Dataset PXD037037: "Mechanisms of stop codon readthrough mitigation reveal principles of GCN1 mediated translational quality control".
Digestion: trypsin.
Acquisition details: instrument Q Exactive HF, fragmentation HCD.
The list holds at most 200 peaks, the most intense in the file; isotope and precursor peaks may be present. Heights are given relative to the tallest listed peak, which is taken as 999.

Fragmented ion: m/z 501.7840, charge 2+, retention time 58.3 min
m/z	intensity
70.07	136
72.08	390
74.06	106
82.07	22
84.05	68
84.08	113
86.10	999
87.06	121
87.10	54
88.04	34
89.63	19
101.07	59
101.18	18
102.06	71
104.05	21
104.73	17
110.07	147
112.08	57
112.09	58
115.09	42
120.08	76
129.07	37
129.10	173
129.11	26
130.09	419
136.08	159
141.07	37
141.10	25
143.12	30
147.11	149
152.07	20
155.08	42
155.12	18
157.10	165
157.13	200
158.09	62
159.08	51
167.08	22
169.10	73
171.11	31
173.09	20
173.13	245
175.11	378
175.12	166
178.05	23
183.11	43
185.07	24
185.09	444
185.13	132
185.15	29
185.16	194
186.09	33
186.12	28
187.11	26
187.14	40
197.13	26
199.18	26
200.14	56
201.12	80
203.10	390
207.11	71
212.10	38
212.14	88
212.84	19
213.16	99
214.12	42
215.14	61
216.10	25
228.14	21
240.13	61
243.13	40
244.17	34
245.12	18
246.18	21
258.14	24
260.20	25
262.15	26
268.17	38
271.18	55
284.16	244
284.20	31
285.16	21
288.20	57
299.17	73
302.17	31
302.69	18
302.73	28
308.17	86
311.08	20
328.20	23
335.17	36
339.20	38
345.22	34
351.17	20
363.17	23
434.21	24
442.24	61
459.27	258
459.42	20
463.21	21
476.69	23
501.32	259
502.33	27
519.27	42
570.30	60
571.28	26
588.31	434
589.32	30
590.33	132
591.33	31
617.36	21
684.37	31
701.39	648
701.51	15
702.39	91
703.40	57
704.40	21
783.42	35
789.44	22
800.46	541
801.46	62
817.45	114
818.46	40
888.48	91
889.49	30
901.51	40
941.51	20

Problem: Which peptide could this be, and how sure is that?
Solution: TTVLENGLR 0.99

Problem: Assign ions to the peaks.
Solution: imm. V 72.08, a1 74.06, imm. E-18 84.05, imm. L/I 86.10, imm. N 87.06, imm. L/I iso1 87.10, imm. E 102.06, imm. R-17 112.09, imm. R 129.11, int GL-28 143.12, y1-17 158.09, int GL 171.11, int TV-28 173.13, a2 175.11, y1 175.12, int TV-18 183.11, b2-18 185.09, int VL-28 185.16, int TV 201.12, b2 203.10, int VL 213.16, int LE-28 215.14, int LE 243.13, y2-17 271.18, b3-18 284.16, int NGL 285.16, y2 288.20, b3 302.17, y3-17 328.20, y3 345.22, y4-17 442.24, y4 459.27, y5-18 570.30, y5-17 571.28, y5 588.31, y5 iso1 589.32, y6-17 684.37, y6 701.39, y7 800.46, y7 iso1 801.46, y8 901.51